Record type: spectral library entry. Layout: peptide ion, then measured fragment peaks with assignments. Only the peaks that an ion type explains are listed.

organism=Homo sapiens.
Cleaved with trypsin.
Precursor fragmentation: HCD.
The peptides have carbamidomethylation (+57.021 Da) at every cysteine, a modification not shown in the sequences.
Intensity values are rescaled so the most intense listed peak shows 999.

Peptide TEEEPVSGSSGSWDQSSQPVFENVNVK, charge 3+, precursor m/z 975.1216
1045.575 / 999 (y9)
849.452 / 360 (y7)
523.291 / 297 (y9^2)
489.187 / 277 (b4)
231.099 / 267 (b2)
685.306 / 245 (b6)
169.135 / 194 (PV-CO internal)
360.226 / 178 (y3)
702.381 / 163 (y6)
360.143 / 153 (b3)
259.094 / 149 (EE internal)
573.340 / 137 (y5)
197.130 / 116 (PV internal)
203.104 / 111 (a2)
1260.672 / 91 (y11)
147.114 / 75 (y1)
471.176 / 75 (b4-H2O)
159.093 / 75 (immonium W)
586.241 / 73 (b5)
459.297 / 72 (y4)
772.337 / 68 (b7)
1156.612 / 68 (y10-NH3)
244.094 / 59 (DQ internal)
578.315 / 57 (y10-H2O^2)
216.099 / 56 (QS internal)
916.388 / 55 (b9)
1347.691 / 52 (y12)
473.241 / 50 (PVFE internal)
1173.623 / 49 (y10)
241.083 / 48 (EE-H2O internal)
Estimated probability: 99%

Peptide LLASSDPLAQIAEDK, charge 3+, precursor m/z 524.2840
199.181 / 999 (a2)
774.402 / 838 (y7)
575.306 / 755 (y5)
462.221 / 741 (y4)
227.176 / 576 (b2)
587.305 / 474 (b6)
262.141 / 451 (y2)
200.103 / 399 (AQ internal)
686.336 / 365 (y6-NH3)
492.775 / 356 (y9^2)
703.358 / 329 (y6)
984.533 / 326 (y9)
147.113 / 319 (y1)
129.103 / 294 (y1-H2O)
373.175 / 251 (y3-H2O)
343.180 / 217 (y6-H2O^2)
130.086 / 217 (y1-NH3)
569.292 / 195 (b6-H2O)
361.135 / 195 (ASSD internal)
159.077 / 183 (AS internal)
684.354 / 179 (b7)
Estimated probability: 99%

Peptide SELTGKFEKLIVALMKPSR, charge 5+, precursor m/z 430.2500
359.203 / 999 (y3)
189.087 / 587 (a2)
606.695 / 445 (y16^3)
217.083 / 361 (b2)
618.338 / 350 (y5)
487.300 / 312 (y4)
451.269 / 284 (y8^2)
401.734 / 273 (y7^2)
507.812 / 208 (y9^2)
802.457 / 197 (y7)
731.420 / 97 (y6)
366.217 / 92 (y6^2)
511.305 / 90 (y13^3)
215.140 / 87 (LT internal)
187.144 / 85 (LT-CO internal)
186.123 / 71 (GK internal)
180.106 / 65 (y3^2)
341.189 / 62 (y3-H2O)
213.161 / 61 (IV internal)
Estimated probability: 99%

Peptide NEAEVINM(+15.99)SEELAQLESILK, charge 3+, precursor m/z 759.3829
244.093 / 999 (b2)
901.537 / 689 (y8)
216.098 / 673 (a2)
444.171 / 578 (b4)
315.130 / 523 (b3)
702.445 / 461 (y6)
543.242 / 439 (b5)
460.314 / 432 (y4)
129.103 / 394 (y1-H2O)
589.359 / 387 (y5)
102.055 / 342 (immonium E)
147.113 / 337 (y1)
830.495 / 334 (y7)
260.196 / 334 (y2)
226.082 / 252 (b2-H2O)
300.155 / 251 (AEV internal)
201.123 / 248 (SI internal)
1014.618 / 241 (y9)
101.071 / 226 (immonium Q)
813.475 / 219 (y7-NH3)
262.086 / 214 (NM(+15.99) internal)
1143.663 / 213 (y10)
656.323 / 209 (b6)
Estimated probability: 99%

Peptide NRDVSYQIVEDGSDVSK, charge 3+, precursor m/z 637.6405
863.400 / 999 (b7)
935.425 / 650 (y9)
836.364 / 605 (y8)
707.322 / 598 (y7)
572.276 / 569 (b5)
735.342 / 486 (b6)
976.485 / 459 (b8)
948.486 / 219 (a8)
1048.506 / 212 (y10)
554.262 / 206 (b5-H2O)
818.354 / 177 (y8-H2O)
592.291 / 171 (y6)
1075.552 / 139 (b9)
234.145 / 133 (y2)
432.208 / 109 (b7^2)
Estimated probability: 99%